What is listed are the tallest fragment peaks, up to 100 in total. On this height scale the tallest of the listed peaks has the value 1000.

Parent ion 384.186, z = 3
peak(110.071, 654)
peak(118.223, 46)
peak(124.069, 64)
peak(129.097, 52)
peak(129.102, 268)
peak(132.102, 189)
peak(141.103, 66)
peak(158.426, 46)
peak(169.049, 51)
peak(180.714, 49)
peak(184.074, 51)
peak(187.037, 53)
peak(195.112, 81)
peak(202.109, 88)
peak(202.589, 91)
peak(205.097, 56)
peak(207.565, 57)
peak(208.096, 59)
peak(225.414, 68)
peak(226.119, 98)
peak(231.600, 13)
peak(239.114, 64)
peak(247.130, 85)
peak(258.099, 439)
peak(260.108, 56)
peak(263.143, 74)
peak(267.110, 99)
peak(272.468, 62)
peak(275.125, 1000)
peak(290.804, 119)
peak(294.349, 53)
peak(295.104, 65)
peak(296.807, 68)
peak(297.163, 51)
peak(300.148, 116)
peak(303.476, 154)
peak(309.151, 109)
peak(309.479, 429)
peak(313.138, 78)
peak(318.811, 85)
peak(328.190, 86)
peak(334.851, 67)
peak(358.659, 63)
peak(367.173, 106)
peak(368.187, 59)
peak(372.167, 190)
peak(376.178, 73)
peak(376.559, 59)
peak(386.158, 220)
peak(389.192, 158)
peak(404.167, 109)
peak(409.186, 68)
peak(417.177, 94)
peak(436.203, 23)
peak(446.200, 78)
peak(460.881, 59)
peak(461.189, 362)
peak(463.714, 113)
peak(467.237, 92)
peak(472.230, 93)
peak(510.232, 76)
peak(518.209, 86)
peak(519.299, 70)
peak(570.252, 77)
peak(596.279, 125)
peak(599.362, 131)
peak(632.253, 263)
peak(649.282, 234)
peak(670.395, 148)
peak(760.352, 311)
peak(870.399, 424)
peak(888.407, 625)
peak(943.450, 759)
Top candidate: HHEGGNKQML
Assignment confidence: secure, 99%
Mods: none | Molecular formula: C47H75N17O15S | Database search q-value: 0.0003 | Source protein: Beta-mannosidase (MANBA, O00462) | Protein positions: 587-596 | Organism: Homo sapiens | Precursor neutral mass: 1149.536 Da
Ions assigned:
- 110.071: imm(H)
- 132.102: y(1)
- 202.589: b(3)++
- 239.114: int(HE-CO)
- 247.130: a(2)
- 260.108: int(QM)
- 263.143: y(2)
- 267.110: int(HE)
- 275.125: b(2)
- 372.167: b(7)-NH3++
- 376.178: a(3)
- 386.158: b(3)-H2O
- 404.167: b(3)
- 461.189: b(4)
- 510.232: b(9)++
- 518.209: b(5)
- 519.299: y(4)
- 632.253: b(6)
- 760.352: b(7)
- 870.399: b(8)-H2O
- 888.407: b(8)

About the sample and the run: Sample origin: Homo sapiens. The sample: material: primary tumor tissue (colon); clinical group: colorectal adenocarcinoma; extract: HLA class I peptides (W6/32 immunoprecipitation). Protease treatment was omitted before the peptides were measured. Instrument | Orbitrap Ascend.